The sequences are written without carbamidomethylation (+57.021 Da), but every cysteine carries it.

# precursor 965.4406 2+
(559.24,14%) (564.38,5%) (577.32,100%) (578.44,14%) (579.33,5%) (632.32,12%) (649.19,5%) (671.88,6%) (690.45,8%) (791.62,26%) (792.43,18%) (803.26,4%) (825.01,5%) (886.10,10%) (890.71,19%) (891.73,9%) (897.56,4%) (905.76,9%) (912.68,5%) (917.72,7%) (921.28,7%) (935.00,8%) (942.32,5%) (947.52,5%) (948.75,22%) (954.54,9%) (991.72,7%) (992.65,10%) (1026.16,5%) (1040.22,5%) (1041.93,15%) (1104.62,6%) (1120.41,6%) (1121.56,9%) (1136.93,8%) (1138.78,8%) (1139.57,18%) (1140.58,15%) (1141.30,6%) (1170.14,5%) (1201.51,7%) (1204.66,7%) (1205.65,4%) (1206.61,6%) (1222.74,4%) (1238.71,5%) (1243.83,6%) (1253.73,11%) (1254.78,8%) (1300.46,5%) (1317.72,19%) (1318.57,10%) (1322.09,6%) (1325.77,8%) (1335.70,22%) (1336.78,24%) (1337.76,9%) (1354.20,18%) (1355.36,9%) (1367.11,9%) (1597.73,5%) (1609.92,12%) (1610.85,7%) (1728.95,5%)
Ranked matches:
1) CCDQLDFTVTIPFEGK [near certain, 99%]
Mass error: +0.9 ppm; Explained intensity: 50%; Source protein: DUF4773 domain-containing protein (ACA1_068890, L8HDN4); Species: Acanthamoeba castellanii; Residues the ladder does not order: D3-Q4, P12-F13, E14-K16
Fragment assignments:
| m/z | ion |
|---|---|
| 577.32 | y5 |
| 791.62 | y7 |
| 1336.78 | b11-NH3 |
| 1335.70 | b11-H2O |
| 890.71 | y8 |
| 1139.57 | b9 |
| 1140.58 | b9 M+1 |
| 578.44 | y5 M+1 |
| 1609.92 | y14 |
| 1253.73 | y11 |
| 1121.56 | b9-H2O |
| 891.73 | y8 M+1 |
| 1337.76 | b11-NH3 M+1 |
| 1254.78 | y11 M+1 |
| 690.45 | y6 |
| 1138.78 | y10 |
| 1325.77 | a11 |
| 1610.85 | y14 M+1 |
| 991.72 | y9 |
| 1597.73 | b13 |
| 564.38 | b4 |
| 1222.74 | b10-H2O |

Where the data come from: Sample: Acanthamoeba castellanii. Sample conditions: strain: ATCC 30010; material: extracellular vesicles from culture supernatant; medium: PYG medium (proteose peptone yeast extract glucose); extract: exosome-like vesicle protein, trypsin digest, desalted. Protein digestion was performed with trypsin. The instrument was LTQ Orbitrap, and the fragmentation method was CID. Fragment m/z values are accurate only to about 0.5.